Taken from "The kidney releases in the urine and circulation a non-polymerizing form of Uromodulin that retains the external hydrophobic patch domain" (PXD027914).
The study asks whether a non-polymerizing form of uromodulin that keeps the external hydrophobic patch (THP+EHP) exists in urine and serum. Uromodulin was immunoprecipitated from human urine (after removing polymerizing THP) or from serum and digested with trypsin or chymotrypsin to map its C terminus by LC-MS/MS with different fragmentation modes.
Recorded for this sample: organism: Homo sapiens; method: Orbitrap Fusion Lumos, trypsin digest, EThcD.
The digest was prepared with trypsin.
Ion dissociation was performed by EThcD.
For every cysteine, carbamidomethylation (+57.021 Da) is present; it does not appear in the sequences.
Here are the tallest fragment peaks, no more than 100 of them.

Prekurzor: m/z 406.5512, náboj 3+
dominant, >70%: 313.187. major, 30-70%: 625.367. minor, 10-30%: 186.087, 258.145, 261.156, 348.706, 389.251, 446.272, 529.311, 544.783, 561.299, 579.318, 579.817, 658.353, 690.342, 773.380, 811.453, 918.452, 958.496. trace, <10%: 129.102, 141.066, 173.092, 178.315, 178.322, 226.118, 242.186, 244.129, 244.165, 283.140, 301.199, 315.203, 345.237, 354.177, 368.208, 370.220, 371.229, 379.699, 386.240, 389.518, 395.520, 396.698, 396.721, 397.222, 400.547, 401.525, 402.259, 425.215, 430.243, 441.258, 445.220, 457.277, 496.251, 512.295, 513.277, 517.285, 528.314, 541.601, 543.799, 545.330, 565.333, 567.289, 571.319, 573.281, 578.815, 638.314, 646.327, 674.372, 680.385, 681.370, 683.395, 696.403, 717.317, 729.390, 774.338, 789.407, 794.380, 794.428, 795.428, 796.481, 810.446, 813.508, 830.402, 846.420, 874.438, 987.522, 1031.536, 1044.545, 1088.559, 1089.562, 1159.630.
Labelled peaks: 129.10 -> y1-H2O, 226.12 -> b2-H2O, 244.13 -> b2, 261.16 -> c2, 301.20 -> z3, 368.21 -> y10^3, 389.25 -> c3, 400.55 -> parent-H2O^3, 430.24 -> z4, 446.27 -> c4, 529.31 -> z5, 543.80 -> z10^2, 544.78 -> c10^2, 545.33 -> y5, 561.30 -> c5, 658.35 -> z6, 674.37 -> y6, 690.34 -> c6, 773.38 -> z7, 830.40 -> z8, 846.42 -> y8, 918.45 -> c8, 958.50 -> z9, 1031.54 -> c9, 1088.56 -> c10, 1089.56 -> c10 13C
Best candidate: DKKGDEVELGK
Assignment confidence: secure
Molecular formula: C51H88N14O20
Calculated monoisotopic mass: 1216.6299 Da
Matched intensity: 41%
Observed mass: 1216.632 Da
Order not fixed by the main ion series: none